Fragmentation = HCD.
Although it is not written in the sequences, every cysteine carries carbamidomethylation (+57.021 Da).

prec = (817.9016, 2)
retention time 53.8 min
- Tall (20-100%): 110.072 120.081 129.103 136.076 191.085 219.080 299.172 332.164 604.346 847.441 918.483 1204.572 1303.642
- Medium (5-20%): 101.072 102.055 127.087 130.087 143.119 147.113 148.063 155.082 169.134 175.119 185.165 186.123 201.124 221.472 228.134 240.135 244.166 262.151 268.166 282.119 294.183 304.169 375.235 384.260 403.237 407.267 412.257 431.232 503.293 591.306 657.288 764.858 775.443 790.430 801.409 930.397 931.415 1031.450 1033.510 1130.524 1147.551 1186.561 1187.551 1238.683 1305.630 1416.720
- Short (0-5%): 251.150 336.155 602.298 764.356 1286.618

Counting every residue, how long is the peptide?
15 residues.

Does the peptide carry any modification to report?
Reportable modification: yes; oxidation on M1.

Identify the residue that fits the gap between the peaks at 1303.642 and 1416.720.
The distance between the peaks is 113.078, which fits the residue mass of leucine or isoleucine (L/I), 113.084.

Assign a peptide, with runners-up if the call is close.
{"M(+15.99)ALVGNDAGWTQISR": "confident"}

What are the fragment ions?
101.07  imm. Q
155.08  b2-CH4SO
175.12  y1
191.09  a2
201.12  internal IS
219.08  b2
262.15  y2
268.17  b3-CH4SO
304.17  a3
332.16  b3
375.24  y3
403.24  a4
431.23  b4
503.29  y4
602.30  b6
604.35  y5
790.43  y6
847.44  y7
918.48  y8
1033.51  y9
1130.52  y10-NH3
1147.55  y10
1186.56  y11-H2O
1187.55  y11-NH3
1204.57  y11
1286.62  y12-NH3
1303.64  y12
1416.72  y13

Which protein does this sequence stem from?
2-hydroxyacyl-CoA lyase 2 (ILVBL, A1L0T0), residues 542 to 556.